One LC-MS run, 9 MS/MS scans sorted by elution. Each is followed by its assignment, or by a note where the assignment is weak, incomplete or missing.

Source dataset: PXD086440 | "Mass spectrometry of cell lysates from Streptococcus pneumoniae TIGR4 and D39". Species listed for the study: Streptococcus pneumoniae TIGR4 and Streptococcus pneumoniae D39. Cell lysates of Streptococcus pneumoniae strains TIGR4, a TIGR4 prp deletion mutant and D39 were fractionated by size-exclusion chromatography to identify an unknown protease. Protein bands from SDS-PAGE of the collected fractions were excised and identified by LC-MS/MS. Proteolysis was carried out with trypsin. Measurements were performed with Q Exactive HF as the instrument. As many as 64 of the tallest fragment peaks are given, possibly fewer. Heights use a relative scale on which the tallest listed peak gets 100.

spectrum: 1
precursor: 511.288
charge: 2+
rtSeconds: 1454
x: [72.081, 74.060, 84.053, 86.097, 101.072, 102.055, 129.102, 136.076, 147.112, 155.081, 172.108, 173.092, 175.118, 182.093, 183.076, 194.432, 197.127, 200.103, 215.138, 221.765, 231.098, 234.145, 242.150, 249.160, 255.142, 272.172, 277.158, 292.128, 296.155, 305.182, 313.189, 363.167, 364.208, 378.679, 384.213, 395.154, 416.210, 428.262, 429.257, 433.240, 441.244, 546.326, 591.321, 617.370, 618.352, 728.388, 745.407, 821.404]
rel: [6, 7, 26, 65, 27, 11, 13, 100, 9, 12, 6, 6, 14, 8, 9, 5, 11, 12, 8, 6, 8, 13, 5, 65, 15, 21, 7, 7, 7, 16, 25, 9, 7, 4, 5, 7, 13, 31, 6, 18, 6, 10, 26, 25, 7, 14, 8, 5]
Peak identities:
Y immonium	136.076
a2	249.160
L/I immonium	86.097
Q immonium	101.072
y6	617.370
int QAI	313.189
y4	433.240
y3	305.182
y7-17	728.388
y4-17	416.210
y2	234.145
y1-18	129.102
int QA	200.103
y5	546.326
y1	147.112
int YQA	363.167
y7	745.407
y7-18(2+)	364.208
int YQ	292.128
b2	277.158
int QA-28	172.108
int QAIQ	441.244
int IQ	242.150
Possible peptides: {"LYQAIQASK": "99%"}
Modified residues: none
Monoisotopic mass: 1020.5604 Da
Matched intensity: 64%
Species: Streptococcus pneumoniae
Order taken from the database: L1-Y2

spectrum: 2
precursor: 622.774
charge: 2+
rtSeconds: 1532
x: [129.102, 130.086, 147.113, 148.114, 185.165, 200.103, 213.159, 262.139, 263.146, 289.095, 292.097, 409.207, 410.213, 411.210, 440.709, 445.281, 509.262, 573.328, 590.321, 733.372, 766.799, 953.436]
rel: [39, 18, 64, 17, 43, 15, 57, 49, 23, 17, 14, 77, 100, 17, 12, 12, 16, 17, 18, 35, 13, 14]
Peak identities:
y1	147.113
y1-18	129.102
y7	733.372
y1-17	130.086
y6	573.328
int C(cam)GA	289.095
y1+i	148.114
int GAA	200.103
b3	292.097
y9	953.436
y4	445.281
Possible peptides: {"SGM(ox)GYC(cam)GAANLK": "90%"}
Modified residues: oxidation on M3 and carbamidomethylation on C6
Monoisotopic mass: 1243.5325 Da
Matched intensity: 38%
Species: Streptococcus pneumoniae
Order taken from the database: S1-M3, G4-Y5, G7-A8, A9-L11

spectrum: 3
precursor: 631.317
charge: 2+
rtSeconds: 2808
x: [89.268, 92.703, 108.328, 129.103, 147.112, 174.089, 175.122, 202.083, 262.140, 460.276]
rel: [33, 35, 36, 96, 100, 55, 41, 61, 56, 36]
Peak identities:
y1	147.112
y1-18	129.103
b2	202.083
y2	262.140
a2	174.089
y4	460.276
Possible peptides: {"NSDDLKEVVDK": "90%"}
Modified residues: none
Monoisotopic mass: 1260.6198 Da
Matched intensity: 74%
Species: Streptococcus pneumoniae
Order taken from the database: N1-S2, D3-E7

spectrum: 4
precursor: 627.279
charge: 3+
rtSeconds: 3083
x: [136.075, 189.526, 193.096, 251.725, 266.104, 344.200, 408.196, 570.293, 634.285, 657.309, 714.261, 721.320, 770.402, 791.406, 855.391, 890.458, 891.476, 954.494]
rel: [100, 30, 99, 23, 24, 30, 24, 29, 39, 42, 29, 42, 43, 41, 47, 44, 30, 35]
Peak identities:
Y immonium	136.075
a2	193.096
y8-64	770.402
y7	721.320
y6	634.285
y6-64	570.293
y4	408.196
Possible peptides: {"GYPTDM(ox)DHIISPEGM(ox)GK": "60%"}

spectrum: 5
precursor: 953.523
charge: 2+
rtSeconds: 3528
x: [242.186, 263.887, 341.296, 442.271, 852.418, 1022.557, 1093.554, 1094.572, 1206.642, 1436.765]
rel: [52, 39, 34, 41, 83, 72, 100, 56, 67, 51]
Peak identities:
y11	1093.554
y8	852.418
y10	1022.557
y12	1206.642
b2	242.186
y14	1436.765
y4	442.271
Possible peptides: {"IKEVTELAAVSGHEAPVR": "90%"}
Modified residues: none
Monoisotopic mass: 1905.0320 Da
Matched intensity: 78%
Species: Streptococcus pneumoniae
Order taken from the database: I1-K2, E3-V4, T5-E6, A9-V10, S11-E14, A15-R18

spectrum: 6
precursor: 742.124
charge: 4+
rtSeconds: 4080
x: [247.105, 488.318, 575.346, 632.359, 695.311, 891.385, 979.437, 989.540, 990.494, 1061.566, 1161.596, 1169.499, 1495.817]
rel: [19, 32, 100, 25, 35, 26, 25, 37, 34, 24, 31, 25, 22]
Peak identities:
y5	575.346
b6	695.311
b9-18	990.494
y4	488.318
Possible peptides: {"LSENHNLTVTPTYHQNQGENISSLLR": "60%"}

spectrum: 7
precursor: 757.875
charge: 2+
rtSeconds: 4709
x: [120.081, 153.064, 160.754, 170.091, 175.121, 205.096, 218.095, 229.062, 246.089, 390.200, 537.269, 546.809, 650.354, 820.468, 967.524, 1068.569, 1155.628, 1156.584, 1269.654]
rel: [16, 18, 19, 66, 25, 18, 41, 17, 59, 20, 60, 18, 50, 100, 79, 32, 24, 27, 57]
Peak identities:
y7	820.468
y8	967.524
y4	537.269
b2	246.089
y11	1269.654
y5	650.354
a2	218.095
y9	1068.569
y1	175.121
y10	1155.628
y3	390.200
int FG	205.096
b2-17	229.062
F immonium	120.081
Possible peptides: {"NMNSTFGLIFSQR": "99%"}
Modified residues: none
Monoisotopic mass: 1513.7347 Da
Matched intensity: 80%
Species: Streptococcus pneumoniae
Order taken from the database: N1-M2, G7-L8, S11-Q12

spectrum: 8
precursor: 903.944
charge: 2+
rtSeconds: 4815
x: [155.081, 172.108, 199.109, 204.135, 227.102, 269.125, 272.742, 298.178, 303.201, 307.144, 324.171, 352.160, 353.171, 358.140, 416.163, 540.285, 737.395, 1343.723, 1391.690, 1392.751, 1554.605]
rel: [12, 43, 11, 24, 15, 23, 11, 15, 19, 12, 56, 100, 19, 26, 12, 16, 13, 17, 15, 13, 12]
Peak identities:
y2	204.135
b4	269.125
y3	303.201
y13-64	1343.723
y7	737.395
Possible peptides: {"GGPGMPEMLSLSSM(ox)IVGK": "35%", "GGPGM(ox)PEMLSLSSMIVGK": "15%", "GGPGMPEM(ox)LSLSSMIVGK": "5%"}

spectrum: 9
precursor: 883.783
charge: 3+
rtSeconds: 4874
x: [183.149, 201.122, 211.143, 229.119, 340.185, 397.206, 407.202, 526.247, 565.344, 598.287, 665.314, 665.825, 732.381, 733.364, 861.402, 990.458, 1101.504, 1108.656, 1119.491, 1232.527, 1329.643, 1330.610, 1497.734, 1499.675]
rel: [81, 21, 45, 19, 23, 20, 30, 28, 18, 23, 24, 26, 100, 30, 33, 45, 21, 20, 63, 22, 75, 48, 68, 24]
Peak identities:
y6	732.381
int PI-28	183.149
y11	1329.643
y13	1497.734
y9	1119.491
int PI	211.143
y8	990.458
y7	861.402
y3	407.202
b5-18	526.247
y11(2+)	665.314
int EPI	340.185
y9-18	1101.504
a2	201.122
b4-18	397.206
b2	229.119
Possible peptides: {"EVVSEVLGEPIPAPIEEEPIDMTR": "90%"}
Modified residues: none
Monoisotopic mass: 2648.3255 Da
Matched intensity: 77%
Species: Streptococcus pneumoniae
Order taken from the database: E1-V2, V3-I11, P12-A13, P14-I15, P19-D21, M22-R24